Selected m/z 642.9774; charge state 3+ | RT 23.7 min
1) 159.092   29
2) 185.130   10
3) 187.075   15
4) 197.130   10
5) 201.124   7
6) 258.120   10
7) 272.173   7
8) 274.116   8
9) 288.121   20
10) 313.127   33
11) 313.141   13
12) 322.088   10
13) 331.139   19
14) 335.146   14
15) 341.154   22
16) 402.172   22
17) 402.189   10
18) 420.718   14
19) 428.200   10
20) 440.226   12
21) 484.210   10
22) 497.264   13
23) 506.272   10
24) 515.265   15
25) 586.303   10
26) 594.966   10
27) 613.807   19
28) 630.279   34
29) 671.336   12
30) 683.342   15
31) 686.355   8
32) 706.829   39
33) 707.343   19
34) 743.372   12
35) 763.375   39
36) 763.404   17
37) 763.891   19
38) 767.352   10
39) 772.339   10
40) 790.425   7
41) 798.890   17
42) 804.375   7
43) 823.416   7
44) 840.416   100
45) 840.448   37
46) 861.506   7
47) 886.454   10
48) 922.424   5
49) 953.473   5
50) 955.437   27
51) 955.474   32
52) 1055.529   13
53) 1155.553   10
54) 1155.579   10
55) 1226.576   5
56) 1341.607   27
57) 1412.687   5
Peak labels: y7 (840.42), y13++ (706.83), y14++ (763.38), y5 (630.28), b3-H2O (313.13), imm. W (159.09), y12 (1341.61), y8 (955.44), b4 (402.17), y11++ (613.81), b3 (331.14), y15++ (798.89), b5 (515.27), y2 (335.15), y7++ (420.72), y6 (743.37), internal AL (185.13), internal PLGTH (506.27), b6 (586.30), y10 (1155.55), internal SW (274.12), internal TV (201.12), y11 (1226.58)
Peptide call: GSWALADATVDPLGTHC[Carbamidomethyl]R [confident]
Modified residues: carbamidomethylation on C17
Neutral mass: 1925.910 Da

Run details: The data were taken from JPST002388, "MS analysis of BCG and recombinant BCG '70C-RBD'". Experimental condition: organism: Mycobacterium bovis BCG; medium: Sauton medium; extract: SDS-PAGE gel band, in-gel trypsin digest. The digestion used trypsin. The experiment used TripleTOF 5600 as its mass spectrometer.